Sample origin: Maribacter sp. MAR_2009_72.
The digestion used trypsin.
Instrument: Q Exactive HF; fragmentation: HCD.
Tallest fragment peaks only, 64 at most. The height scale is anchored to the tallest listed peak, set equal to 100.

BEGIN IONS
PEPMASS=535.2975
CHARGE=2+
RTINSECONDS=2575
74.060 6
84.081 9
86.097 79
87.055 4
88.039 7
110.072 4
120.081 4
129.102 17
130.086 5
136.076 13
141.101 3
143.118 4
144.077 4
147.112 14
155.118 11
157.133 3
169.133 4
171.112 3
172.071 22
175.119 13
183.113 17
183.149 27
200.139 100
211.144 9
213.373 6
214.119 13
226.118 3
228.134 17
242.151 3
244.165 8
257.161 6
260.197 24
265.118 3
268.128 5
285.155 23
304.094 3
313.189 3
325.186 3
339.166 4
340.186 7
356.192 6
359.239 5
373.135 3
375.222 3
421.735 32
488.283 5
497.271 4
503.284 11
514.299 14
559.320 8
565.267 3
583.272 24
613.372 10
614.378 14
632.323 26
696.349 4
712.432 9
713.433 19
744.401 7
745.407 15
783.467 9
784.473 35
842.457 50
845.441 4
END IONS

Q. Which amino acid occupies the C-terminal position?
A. Lysine [K].

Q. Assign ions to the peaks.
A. y1 +K at 147.112, y2 +L at 260.197, y3 +D at 375.222, y5 +GA at 503.284, y6 +E at 632.323, y7 +I at 745.407, y8 +P at 842.457, y8(2+) at 421.735, b2 +NL at 228.134, b3 +P at 325.186, y1-H2O at 129.102, y1-NH3 at 130.086, a1 at 87.055, a2 at 200.139, LP-CO internal at 183.149, LP internal at 211.144, PIE internal at 340.186, EGAD internal at 373.135, PIEGAD internal at 583.272, imm. K-NH3 at 84.081, imm. L/I at 86.097, imm. D at 88.039

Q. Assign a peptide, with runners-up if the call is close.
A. NLPIEGADLK
How sure: almost certain
Next best: none
Likely co-fragmented peptide: NGLAVVPIER (2+), giving b2 at 172.071, y1 at 175.119, b3 at 285.155, b4 at 356.192, y4 at 514.299, y6 at 712.432, y7 at 783.467